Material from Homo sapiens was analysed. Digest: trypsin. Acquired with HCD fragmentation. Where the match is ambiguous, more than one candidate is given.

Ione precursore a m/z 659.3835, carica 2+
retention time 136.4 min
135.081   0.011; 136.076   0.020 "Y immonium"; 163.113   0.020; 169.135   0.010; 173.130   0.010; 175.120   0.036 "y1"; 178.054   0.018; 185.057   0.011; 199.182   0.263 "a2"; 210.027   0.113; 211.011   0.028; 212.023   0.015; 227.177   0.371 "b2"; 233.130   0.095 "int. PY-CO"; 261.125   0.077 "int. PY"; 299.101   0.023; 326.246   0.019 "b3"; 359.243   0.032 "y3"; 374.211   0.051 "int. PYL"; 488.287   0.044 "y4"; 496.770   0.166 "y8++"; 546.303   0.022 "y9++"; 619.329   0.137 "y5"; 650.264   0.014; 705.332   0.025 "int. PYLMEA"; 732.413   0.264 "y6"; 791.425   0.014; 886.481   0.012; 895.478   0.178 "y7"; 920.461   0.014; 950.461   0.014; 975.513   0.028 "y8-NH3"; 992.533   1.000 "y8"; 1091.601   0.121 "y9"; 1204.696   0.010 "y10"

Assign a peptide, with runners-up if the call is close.
LLVPYLMEAIR
Est. probability: 99%

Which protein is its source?
Hydroxyacyl-coenzyme A dehydrogenase, mitochondrial (HADH, Q16836), residues 222 to 232.

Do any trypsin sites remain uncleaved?
No site was missed.

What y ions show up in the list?
y1, y3, y4, y5, y6, y7, y8, y9 and y10.

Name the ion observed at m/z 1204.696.
Ion y10 is the peak at m/z 1204.696: the last 10 residues (LVPYLMEAIR), charge 1+.